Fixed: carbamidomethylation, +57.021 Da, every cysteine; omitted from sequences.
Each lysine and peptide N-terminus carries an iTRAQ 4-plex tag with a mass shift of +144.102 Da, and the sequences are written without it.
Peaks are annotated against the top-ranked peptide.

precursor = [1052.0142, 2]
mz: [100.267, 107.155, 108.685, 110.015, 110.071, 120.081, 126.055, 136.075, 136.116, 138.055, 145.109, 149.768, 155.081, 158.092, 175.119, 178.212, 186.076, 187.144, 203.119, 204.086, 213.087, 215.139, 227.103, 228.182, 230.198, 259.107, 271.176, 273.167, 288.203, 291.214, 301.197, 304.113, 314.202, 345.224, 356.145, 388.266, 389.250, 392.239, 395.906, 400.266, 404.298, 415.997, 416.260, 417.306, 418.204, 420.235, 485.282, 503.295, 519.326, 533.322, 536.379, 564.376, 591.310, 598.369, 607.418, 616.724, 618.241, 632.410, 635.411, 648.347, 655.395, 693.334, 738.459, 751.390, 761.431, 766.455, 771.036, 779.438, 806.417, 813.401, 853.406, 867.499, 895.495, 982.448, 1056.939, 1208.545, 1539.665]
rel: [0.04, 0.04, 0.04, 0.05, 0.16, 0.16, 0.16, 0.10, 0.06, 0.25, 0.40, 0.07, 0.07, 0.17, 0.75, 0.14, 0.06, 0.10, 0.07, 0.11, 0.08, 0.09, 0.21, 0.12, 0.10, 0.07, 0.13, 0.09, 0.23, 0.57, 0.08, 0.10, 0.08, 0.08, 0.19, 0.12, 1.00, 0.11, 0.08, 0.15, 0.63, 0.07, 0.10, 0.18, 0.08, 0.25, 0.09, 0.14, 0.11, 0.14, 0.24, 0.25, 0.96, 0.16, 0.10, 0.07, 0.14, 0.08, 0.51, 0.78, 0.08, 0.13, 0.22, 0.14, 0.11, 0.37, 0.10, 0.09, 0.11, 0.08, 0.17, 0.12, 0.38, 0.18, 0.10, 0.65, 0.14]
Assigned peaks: 175.12 y1+, 288.20 y2+, 389.25 y3+, 591.31 y5+, 853.41 y7+, 982.45 y8+, 1208.55 y10+, 1539.67 y13+, 417.31 b1+, 564.38 b2+, 635.41 b3+, 766.46 b4+, 895.50 b5+, 158.09 y1-NH3+, 271.18 y2-NH3+, 418.20 y7-H2O++, 536.38 a2+, 607.42 a3+, 738.46 a4+, 867.50 a5+, 187.14 int(TL-CO), 215.14 int(TL), 227.10 int(EP), 304.11 int(SDT), 356.15 int(EPE), 618.24 int(PEEFD), 120.08 immonium F, 145.11 tag ion
Suggested sequence: KFAMEPEEFDSDTLR - firm, 99%
Calculated mass: 2102.0234 Da; Backbone bonds with an ion: 11 of 14; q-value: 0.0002; Protein's organism: Mus musculus; Order not fixed by the main ion series: P6-E7, F9-D10, S11-D12

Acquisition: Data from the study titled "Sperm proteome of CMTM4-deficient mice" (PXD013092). Biological source: Mus musculus. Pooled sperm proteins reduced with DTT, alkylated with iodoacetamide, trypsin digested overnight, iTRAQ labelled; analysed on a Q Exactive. Sample details: material: sperm; itraq mix: Cmtm4 knockout and wild type. Proteins were cut into peptides with trypsin. The spectra were recorded on Q Exactive.